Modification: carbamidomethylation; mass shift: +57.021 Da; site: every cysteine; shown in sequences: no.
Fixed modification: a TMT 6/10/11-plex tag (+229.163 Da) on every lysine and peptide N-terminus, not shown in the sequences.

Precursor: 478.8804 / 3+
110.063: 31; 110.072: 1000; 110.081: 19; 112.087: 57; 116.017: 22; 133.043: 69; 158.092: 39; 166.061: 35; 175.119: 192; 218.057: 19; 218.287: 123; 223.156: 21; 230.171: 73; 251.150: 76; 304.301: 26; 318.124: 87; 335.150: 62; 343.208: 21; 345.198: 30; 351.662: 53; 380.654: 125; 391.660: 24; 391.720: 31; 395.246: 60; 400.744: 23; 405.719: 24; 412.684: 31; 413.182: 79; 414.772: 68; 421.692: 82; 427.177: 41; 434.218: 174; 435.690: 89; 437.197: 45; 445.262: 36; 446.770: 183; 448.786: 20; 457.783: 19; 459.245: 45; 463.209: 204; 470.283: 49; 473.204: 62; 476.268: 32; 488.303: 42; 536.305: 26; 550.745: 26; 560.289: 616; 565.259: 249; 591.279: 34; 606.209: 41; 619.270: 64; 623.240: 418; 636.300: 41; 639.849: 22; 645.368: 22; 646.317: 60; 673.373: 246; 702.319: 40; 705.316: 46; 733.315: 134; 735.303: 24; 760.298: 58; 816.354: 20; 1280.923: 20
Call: DGGCNHMVCR
Confidence: 99%
Modifications: only the fixed ones
Chemical formula: C52[13C]4H92N19[15N]O18S3
Calculated monoisotopic mass: 1433.6165 Da
Intensity explained: 46%
Source protein: RBR-type E3 ubiquitin transferase (Arih1, A0A8I5ZSJ6)
Protein positions: 352-361
Species: Rattus norvegicus
Order not shown by the fragments: none
Interpreted peaks:
110.072  imm H
112.087  imm R-NH3
133.043  imm C(cam)
158.092  y1-NH3
175.119  y1
230.171  cleaved tag
318.124  y2-NH3
335.150  y2
345.198  b1
351.662  y5++
427.177  b6-NH3++
434.218  y3
435.690  b6++
459.245  b3
473.204  precursor-NH3+++
550.745  b8++
565.259  y4
591.279  a4
619.270  b4
702.319  y5
705.316  a5
733.315  b5
816.354  y6
Further peaks fit a co-eluting peptide: SQDLHCGACR/3 at m/z 478.23, with b2 445.262, y4 463.209, b3 560.289, y5 623.240, b4 673.373, y6 760.298

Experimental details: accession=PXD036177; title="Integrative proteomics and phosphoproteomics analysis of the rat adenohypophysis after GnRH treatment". The sample was taken from Rattus norvegicus. The peptides result from digestion with trypsin. Acquisition: HCD on Q Exactive HF.